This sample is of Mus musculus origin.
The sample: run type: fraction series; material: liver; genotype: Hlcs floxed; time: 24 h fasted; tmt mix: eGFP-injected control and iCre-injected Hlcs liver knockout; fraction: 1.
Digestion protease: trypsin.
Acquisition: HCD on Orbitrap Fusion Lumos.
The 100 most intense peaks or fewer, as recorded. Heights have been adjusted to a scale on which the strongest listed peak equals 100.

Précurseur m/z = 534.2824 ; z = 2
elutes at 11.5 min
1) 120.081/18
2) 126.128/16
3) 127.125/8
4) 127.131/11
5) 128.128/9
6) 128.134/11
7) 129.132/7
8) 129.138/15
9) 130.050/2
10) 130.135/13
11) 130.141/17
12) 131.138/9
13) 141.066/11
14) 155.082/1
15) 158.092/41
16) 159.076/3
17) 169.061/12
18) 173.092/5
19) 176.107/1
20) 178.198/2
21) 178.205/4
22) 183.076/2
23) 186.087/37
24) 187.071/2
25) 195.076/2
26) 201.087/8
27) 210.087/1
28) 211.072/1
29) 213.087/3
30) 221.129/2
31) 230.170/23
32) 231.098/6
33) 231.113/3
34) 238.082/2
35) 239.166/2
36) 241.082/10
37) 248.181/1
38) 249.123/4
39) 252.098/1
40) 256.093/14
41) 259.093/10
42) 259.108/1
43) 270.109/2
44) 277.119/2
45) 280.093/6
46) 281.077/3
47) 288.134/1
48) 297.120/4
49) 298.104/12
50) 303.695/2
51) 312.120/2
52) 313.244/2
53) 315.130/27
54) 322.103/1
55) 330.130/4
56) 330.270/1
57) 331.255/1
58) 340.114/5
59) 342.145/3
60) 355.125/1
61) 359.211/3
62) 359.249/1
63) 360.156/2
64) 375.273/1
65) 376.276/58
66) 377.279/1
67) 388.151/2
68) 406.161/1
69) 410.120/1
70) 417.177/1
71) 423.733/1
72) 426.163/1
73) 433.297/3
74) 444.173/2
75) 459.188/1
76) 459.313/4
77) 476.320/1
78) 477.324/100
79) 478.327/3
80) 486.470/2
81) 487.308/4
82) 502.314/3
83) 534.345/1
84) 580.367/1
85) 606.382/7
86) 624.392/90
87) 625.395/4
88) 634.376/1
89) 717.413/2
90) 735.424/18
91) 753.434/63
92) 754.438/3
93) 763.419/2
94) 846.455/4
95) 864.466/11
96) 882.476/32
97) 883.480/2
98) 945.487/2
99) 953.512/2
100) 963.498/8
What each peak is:
m/z 376.28: y1
m/z 477.32: y2
m/z 624.39: y3
m/z 753.43: y4
m/z 882.48: y5
m/z 953.51: y6
m/z 186.09: b2
m/z 315.13: b3
m/z 444.17: b4
m/z 359.25: y1-NH3
m/z 459.31: y2-H2O
m/z 606.38: y3-H2O
m/z 735.42: y4-H2O
m/z 864.47: y5-H2O
m/z 169.06: b2-NH3
m/z 297.12: b3-H2O
m/z 298.10: b3-NH3
m/z 426.16: b4-H2O
m/z 158.09: a2
m/z 173.09: internal AE-CO
m/z 183.08: internal AE-H2O
m/z 201.09: internal AE
m/z 221.13: internal FT-CO
m/z 231.10: internal EE-CO
m/z 231.11: internal FT-H2O
m/z 241.08: internal EE-H2O
m/z 249.12: internal FT
m/z 259.09: internal EE
m/z 259.11: internal EF-H2O
m/z 277.12: internal EF
m/z 312.12: internal AEE-H2O
m/z 330.13: internal AEE
m/z 388.15: internal EEF-H2O
m/z 406.16: internal EEF
m/z 120.08: immonium F
m/z 230.17: whole tag
m/z 126.13: tag reporter
m/z 127.13: tag reporter
m/z 127.13: tag reporter
m/z 128.13: tag reporter
m/z 128.13: tag reporter
m/z 129.13: tag reporter
m/z 129.14: tag reporter
m/z 130.14: tag reporter
m/z 130.14: tag reporter
m/z 131.14: tag reporter
m/z 377.28: y1 M+1
m/z 478.33: y2 M+1
m/z 625.40: y3 M+1
m/z 754.44: y4 M+1
m/z 883.48: y5 M+1
Suggested sequence: NAEEFTK[+229.1629]
Reliability: near certain, 99%
Chemical formula: C44[13C]4H75N10[15N]O16
Monoisotopic mass: 1066.5498 Da
Matched intensity: 86%
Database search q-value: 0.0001
Protein: Ubiquitin-conjugating enzyme E2 L3 (Ube2l3, P68037)
Precursor neutral mass: 1066.550 Da